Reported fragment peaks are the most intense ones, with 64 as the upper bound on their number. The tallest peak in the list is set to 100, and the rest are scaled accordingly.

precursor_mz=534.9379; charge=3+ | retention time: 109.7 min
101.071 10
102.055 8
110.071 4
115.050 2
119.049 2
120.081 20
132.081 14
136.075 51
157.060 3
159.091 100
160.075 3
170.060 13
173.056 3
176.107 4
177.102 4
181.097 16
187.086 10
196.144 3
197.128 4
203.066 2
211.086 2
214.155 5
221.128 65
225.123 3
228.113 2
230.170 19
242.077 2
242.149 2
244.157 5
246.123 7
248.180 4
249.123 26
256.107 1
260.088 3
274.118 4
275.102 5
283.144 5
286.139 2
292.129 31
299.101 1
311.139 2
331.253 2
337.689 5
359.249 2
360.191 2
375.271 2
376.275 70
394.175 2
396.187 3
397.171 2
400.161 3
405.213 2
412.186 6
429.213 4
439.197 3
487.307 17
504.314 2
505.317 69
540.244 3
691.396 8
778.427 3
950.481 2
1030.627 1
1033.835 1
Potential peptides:
1) TFYQIGDSWEK[TMT6plex]	high
PTMs: a TMT 6/10/11-plex tag on K11
Bond coverage: 8 of 10
Protein match: Fibronectin (Fn1, P11276)
Location: 568-578
Protein's organism: Mus musculus
Neutral mass: 1601.792 Da
Matched peaks:
101.071 10 imm(Q)
102.055 8 imm(E)
110.071 4 n/a
115.050 2 n/a
119.049 2 n/a
120.081 20 imm(F)
132.081 14 n/a
136.075 51 imm(Y)
157.060 3 n/a
159.091 100 imm(W)
160.075 3 n/a
170.060 13 n/a
173.056 3 internal GD
176.107 4 n/a
177.102 4 n/a
181.097 16 n/a
187.086 10 n/a
196.144 3 n/a
197.128 4 n/a
203.066 2 internal DS
211.086 2 n/a
214.155 5 internal QI-28
221.128 65 a2
225.123 3 n/a
228.113 2 n/a
230.170 19 cleaved tag
242.077 2 internal GDS-18
242.149 2 internal QI
244.157 5 y2-18^2
246.123 7 internal SW-28
248.180 4 n/a
249.123 26 b2
256.107 1 internal SW-18
260.088 3 internal GDS
274.118 4 internal SW
275.102 5 n/a
283.144 5 internal FY-28
286.139 2 internal IGD
292.129 31 internal YQ
299.101 1 n/a
311.139 2 internal FY
331.253 2 n/a
337.689 5 y3-17^2
359.249 2 y1-17
360.191 2 n/a
375.271 2 n/a
376.275 70 y1
394.175 2 b3-18
396.187 3 n/a
397.171 2 n/a
400.161 3 n/a
405.213 2 internal YQI
412.186 6 b3
429.213 4 n/a
439.197 3 internal FYQ
487.307 17 y2-18
504.314 2 n/a
505.317 69 y2
540.244 3 b4
691.396 8 y3
778.427 3 y4
950.481 2 y6
1030.627 1 n/a
1033.835 1 n/a

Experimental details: The sample originates from Mus musculus. The sample: material: primary lung fibroblasts; tmt channels: control, hypoosmotic, hyperosmotic, low temperature, high temperature (duplicates) mixed in one run. Proteins were proteolysed with trypsin. These are HCD spectra acquired on Q Exactive.